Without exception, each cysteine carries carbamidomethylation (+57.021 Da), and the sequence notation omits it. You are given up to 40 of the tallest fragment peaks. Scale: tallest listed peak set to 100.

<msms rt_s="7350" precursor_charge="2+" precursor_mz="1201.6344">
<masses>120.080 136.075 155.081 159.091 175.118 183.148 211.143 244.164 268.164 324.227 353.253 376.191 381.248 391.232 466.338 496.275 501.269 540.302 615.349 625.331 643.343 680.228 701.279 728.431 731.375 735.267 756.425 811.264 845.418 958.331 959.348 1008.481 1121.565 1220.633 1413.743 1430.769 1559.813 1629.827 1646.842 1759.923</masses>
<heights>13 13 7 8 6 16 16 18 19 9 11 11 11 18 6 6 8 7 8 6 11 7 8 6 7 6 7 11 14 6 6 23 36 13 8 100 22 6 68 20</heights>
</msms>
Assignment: FDLGPLLSEPLVLYNQNLSNR
Certainty: 99%
Modifications: none | Theoretical neutral mass: 2401.2642 Da | Mass error: -4.1 ppm | Share of listed intensity explained: 79% | Cleavages seen: 10 of 20 | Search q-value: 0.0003 | Protein: Myozenin-1 (Myoz1, Q9JK37) | Order not shown by the fragments: F1-L6, P10-L11, Q16-N20
Fragment assignments:
120.080 immonium F
136.075 immonium Y
155.081 int(GP)
175.118 y1
183.148 int(PL-CO)
211.143 int(PL)
268.164 int(LGP)
324.227 int(PLL)
381.248 int(LGPL)
540.302 int(PLLSE)
615.349 a6
625.331 b6-H2O
643.343 b6
728.431 a7
731.375 y6
756.425 b7
845.418 y7
1008.481 y8
1121.565 y9
1220.633 y10
1413.743 y12-NH3
1430.769 y12
1559.813 y13
1629.827 y14-NH3
1646.842 y14
1759.923 y15

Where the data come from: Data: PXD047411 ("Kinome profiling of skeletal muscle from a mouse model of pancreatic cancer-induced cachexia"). Species sampled: Mus musculus. Conditions of this sample: strain: C57BL/6J; material: quadriceps muscle; extract: multiplexed kinase inhibitor bead enrichment. Digestion protease: trypsin. Instrument: Q Exactive HF (fragmentation by HCD).